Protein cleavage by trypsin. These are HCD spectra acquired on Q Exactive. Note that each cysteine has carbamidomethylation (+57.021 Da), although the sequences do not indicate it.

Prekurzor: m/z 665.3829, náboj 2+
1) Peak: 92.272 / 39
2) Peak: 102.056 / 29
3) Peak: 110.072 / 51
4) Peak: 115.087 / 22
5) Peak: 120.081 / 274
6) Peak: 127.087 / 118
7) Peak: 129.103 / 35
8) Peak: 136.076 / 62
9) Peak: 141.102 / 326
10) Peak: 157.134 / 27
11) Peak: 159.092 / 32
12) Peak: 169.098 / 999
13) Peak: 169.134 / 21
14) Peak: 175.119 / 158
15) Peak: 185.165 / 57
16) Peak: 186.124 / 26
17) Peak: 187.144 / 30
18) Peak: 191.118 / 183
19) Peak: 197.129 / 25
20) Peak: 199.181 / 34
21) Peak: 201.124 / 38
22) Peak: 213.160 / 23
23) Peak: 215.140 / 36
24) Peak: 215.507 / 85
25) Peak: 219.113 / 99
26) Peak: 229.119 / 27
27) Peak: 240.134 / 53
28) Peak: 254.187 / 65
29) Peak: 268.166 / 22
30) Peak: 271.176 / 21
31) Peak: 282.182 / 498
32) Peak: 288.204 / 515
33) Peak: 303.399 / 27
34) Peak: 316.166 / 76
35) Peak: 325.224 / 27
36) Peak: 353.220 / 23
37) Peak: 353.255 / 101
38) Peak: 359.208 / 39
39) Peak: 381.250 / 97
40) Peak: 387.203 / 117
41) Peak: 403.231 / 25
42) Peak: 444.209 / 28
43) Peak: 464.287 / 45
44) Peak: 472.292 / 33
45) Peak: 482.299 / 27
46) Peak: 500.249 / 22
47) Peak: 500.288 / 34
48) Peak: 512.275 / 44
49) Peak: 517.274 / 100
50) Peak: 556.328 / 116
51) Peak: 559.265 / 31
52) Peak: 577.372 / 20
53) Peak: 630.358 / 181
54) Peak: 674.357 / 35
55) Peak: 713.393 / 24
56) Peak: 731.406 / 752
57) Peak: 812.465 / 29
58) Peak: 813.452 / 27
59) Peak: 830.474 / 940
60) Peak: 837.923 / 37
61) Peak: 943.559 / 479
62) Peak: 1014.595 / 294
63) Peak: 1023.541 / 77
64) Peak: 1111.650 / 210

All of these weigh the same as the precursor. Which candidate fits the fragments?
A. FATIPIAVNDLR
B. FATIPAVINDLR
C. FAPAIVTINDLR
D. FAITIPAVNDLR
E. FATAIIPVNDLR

Chosen: C (FAPAIVTINDLR).

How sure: near certain, 99%
Marked peaks: 175.119 y1 | 288.204 y2 | 403.231 y3 | 517.274 y4 | 630.358 y5 | 731.406 y6 | 830.474 y7 | 943.559 y8 | 1014.595 y9 | 1111.650 y10 | 556.328 y10^2+ | 219.113 b2 | 316.166 b3 | 387.203 b4 | 500.288 b5 | 271.176 y2-NH3 | 500.249 y4-NH3 | 713.393 y6-H2O | 812.465 y7-H2O | 813.452 y7-NH3 | 191.118 a2 | 359.208 a4 | 472.292 a5 | 141.102 int. AP-CO | 169.098 int. AP | 185.165 int. IV-CO | 187.144 int. TI-CO | 197.129 int. TI-H2O | 201.124 int. VT | 213.160 int. IV | 215.140 int. TI | 229.119 int. DL | 240.134 int. APA | 282.182 int. PAI | 353.220 int. APAI | 381.250 int. PAIV | 444.209 int. TIND | 482.299 int. PAIVT | 120.081 Imm-F